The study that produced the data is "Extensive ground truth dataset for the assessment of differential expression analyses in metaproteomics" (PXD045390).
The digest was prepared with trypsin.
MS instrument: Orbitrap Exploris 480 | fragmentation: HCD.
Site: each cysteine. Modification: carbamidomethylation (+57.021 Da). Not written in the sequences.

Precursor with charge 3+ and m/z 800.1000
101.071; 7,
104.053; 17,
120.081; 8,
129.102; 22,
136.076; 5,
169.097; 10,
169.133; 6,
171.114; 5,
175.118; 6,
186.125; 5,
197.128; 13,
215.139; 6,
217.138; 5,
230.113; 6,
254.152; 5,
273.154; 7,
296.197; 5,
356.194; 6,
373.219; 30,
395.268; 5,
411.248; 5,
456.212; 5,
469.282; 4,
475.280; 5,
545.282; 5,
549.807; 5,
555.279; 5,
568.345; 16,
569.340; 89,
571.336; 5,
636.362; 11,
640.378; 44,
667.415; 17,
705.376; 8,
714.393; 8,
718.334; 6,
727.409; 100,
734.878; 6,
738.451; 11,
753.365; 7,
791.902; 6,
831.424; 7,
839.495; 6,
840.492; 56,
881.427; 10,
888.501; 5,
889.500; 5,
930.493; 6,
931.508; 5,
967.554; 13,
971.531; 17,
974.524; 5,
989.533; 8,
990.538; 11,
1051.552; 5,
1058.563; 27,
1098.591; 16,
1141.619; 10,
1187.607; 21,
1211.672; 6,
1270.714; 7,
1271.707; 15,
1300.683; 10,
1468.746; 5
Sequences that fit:
1) SGKPVVVATQMLESMISAPVPTR: 0.99
Calculated mass: 2397.2760 Da
Precursor error: +0.9 ppm
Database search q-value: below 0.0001
Precursor neutral mass: 2397.278 Da
Residues whose order the peaks leave open: S1-K3, P4-V5, P19-V20, P21-T22
Peaks accounted for:
immonium Q: 101.071
immonium M: 104.053
internal AP: 169.097
internal PV-CO: 169.133
internal VA: 171.114
y1: 175.118
internal GK: 186.125
internal PV: 197.128
internal TQ: 230.113
b3: 273.154
internal PVV: 296.197
y3-NH3: 356.194
y3: 373.219
internal PVVV: 395.268
b9-H2O++: 411.248
b5: 469.282
b10-H2O++: 475.280
b11++: 549.807
b6: 568.345
y5: 569.340
y6: 640.378
b7: 667.415
b14-H2O++: 705.376
y7: 727.409
b8: 738.451
b9: 839.495
y8: 840.492
b10: 967.554
y9: 971.531
y10: 1058.563
b11: 1098.591
y11: 1187.607
b12: 1211.672
y12: 1300.683